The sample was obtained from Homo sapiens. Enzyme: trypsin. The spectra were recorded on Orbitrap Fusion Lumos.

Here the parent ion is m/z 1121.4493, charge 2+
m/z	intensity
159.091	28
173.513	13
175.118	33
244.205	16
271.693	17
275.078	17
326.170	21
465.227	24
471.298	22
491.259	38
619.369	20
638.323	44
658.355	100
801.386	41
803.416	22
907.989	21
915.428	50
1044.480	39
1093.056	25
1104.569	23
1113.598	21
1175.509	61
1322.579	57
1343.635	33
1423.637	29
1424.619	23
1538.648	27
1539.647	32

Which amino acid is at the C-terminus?
The residue is arginine (R).

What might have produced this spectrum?
WDC(+57.02)GGQDTFMENYFTSQR
Certainty: confident, 99%

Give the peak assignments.
1175.509 y9, 1322.579 y10, 915.428 y7, 638.323 y5, 801.386 y6, 1044.480 y8, 491.259 y4, 175.118 y1, 1539.647 y12 13C, 1423.637 y11, 159.091 immonium W, 1538.648 y12, 275.078 internal C(+57.02)GG

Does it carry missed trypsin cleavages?
No missed sites.

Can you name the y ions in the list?
y1, y4, y5, y6, y7, y8, y9, y10, y11 and y12.

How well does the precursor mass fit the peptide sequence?
m/z calculated: 1121.4519. Resulting error: -2.3 ppm.